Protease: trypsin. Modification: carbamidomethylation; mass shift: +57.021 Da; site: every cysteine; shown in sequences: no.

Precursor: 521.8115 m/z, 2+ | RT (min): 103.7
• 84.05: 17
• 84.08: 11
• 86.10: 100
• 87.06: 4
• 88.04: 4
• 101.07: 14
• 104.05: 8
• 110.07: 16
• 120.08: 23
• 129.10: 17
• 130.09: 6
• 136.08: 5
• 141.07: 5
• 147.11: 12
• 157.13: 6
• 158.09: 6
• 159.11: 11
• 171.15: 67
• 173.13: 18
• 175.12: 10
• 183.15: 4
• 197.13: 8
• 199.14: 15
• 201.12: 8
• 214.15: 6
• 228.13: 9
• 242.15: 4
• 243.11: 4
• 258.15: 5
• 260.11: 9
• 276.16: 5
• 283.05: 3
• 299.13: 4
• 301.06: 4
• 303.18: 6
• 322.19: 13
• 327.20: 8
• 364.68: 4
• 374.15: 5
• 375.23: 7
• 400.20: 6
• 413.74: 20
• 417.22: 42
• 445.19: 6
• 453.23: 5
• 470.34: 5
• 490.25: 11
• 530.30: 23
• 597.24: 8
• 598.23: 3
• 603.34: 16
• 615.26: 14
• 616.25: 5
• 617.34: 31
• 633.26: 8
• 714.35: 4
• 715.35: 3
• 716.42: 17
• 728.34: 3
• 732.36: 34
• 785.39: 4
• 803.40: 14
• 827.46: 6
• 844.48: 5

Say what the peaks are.
  147.11 y1
  276.16 y2
  375.23 y3
  490.25 y4
  603.34 y5
  716.42 y6
  844.48 y7
  199.14 b2
  327.20 b3
  129.10 y1-H2O
  130.09 y1-NH3
  258.15 y2-H2O
  413.74 y7-H2O^2
  171.15 a2
  84.05 E-H2O immonium
  84.08 K-NH3 immonium
  86.10 L/I immonium
  88.04 D immonium
  101.07 Q immonium

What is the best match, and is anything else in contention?
VVQILDVEK
Est. probability: 99%